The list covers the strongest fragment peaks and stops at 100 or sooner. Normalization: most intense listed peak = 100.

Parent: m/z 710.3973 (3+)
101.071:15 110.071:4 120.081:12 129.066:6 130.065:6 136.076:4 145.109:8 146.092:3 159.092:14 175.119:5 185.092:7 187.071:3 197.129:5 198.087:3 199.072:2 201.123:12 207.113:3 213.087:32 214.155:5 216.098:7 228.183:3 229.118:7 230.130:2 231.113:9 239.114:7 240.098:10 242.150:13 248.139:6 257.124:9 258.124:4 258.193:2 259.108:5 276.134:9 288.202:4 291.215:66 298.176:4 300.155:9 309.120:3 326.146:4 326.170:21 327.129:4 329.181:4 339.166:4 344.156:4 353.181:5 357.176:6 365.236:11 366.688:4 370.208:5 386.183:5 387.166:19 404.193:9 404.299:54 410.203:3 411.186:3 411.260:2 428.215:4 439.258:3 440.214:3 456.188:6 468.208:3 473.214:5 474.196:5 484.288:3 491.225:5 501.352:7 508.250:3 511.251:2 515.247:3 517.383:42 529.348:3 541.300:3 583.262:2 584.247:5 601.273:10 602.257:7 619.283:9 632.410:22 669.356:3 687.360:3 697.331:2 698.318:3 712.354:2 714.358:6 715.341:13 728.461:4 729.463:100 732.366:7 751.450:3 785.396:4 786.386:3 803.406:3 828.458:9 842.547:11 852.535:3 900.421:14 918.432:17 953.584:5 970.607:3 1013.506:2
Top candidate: QFQSQLADLQQLPDILK(+144.10)
Confidence: high
Elemental formula: C93[13C]3H157N24[15N]O29 | Calculated monoisotopic mass: 2128.1650 Da | Precursor error: +2.4 ppm | Share of listed intensity explained: 77% | Measured neutral mass: 2128.170 Da | Residues whose order the peaks leave open: Q1-F2, L9-Q10
Peak annotations: [(291.22, "y1+"), (404.30, "y2+"), (517.38, "y3+"), (632.41, "y4+"), (729.46, "y5+"), (365.24, "y5++"), (842.55, "y6+"), (970.61, "y7+"), (276.13, "b2+"), (404.19, "b3+"), (491.23, "b4+"), (619.28, "b5+"), (732.37, "b6+"), (803.41, "b7+"), (918.43, "b8+"), (953.58, "y7-NH3+"), (258.12, "b2-H2O+"), (259.11, "b2-NH3+"), (386.18, "b3-H2O+"), (387.17, "b3-NH3+"), (473.21, "b4-H2O+"), (474.20, "b4-NH3+"), (601.27, "b5-H2O+"), (602.26, "b5-NH3+"), (714.36, "b6-H2O+"), (715.34, "b6-NH3+"), (785.40, "b7-H2O+"), (786.39, "b7-NH3+"), (900.42, "b8-H2O+"), (1013.51, "b9-H2O+"), (101.07, "a1+"), (248.14, "a2+"), (185.09, "int(PD-CO)"), (187.07, "int(AD)"), (198.09, "int(QS-H2O)"), (201.12, "int(DL-CO)"), (213.09, "int(PD)"), (214.16, "int(QL-CO)"), (216.10, "int(QS)"), (229.12, "int(DL)"), (242.15, "int(QL)"), (257.12, "int(QQ)"), (300.16, "int(LAD)"), (326.15, "int(QSQ-H2O)"), (326.17, "int(LPD)"), (329.18, "int(SQL)"), (344.16, "int(QSQ)"), (357.18, "int(DLQ)"), (370.21, "int(LQQ)"), (428.22, "int(QLAD)"), (439.26, "int(LPDI)"), (120.08, "imm. F"), (145.11, "tag ion")]

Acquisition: Organism(s): Mus musculus. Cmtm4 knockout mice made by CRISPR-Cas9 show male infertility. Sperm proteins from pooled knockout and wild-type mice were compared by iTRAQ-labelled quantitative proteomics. Experimental condition: material: sperm; itraq mix: Cmtm4 knockout and wild type. Enzyme used for proteolysis: trypsin. Mass spectrometer used: Q Exactive.